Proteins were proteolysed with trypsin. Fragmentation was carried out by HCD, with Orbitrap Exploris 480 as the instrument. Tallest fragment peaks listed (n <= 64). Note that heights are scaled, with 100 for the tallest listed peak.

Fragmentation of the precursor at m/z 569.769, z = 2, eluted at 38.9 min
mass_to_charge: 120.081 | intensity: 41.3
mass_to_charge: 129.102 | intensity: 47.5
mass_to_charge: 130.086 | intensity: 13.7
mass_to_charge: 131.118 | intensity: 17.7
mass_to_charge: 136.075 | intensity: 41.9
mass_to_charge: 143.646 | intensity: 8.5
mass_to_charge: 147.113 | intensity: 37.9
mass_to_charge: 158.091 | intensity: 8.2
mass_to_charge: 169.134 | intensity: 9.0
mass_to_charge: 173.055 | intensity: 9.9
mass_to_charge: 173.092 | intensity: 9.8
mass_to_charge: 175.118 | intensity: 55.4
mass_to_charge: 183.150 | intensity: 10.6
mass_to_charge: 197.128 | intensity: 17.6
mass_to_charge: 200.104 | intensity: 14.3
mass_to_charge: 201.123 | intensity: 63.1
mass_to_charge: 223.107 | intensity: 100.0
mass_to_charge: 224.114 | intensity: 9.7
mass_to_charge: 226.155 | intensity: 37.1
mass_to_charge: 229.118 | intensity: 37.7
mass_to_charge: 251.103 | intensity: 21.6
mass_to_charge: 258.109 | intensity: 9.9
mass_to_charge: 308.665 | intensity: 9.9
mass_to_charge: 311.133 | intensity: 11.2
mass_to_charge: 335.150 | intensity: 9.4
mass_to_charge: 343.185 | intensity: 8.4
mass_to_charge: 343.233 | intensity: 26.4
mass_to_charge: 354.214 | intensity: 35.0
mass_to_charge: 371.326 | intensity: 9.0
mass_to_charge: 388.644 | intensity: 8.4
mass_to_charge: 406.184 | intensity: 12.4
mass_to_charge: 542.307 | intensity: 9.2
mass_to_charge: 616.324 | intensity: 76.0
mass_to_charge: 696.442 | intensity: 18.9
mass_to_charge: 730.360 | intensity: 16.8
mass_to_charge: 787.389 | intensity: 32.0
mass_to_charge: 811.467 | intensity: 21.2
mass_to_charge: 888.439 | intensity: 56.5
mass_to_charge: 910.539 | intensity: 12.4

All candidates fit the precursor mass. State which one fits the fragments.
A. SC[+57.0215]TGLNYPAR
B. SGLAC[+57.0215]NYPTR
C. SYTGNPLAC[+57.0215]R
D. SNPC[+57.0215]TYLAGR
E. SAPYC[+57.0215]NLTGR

(C)
Count the b and y ions that match: 1 for A, 1 for B, 9 for C, 1 for D and 1 for E.

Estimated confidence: very high
Ions assigned: a2 = 223.107, y5 = 616.324, y8 = 888.439, y1 = 175.118, immonium Y = 136.075, y7 = 787.389, b2 = 251.103, y6 = 730.360, y3 = 406.184, y5^2 = 308.665, y2 = 335.150, y1-NH3 = 158.091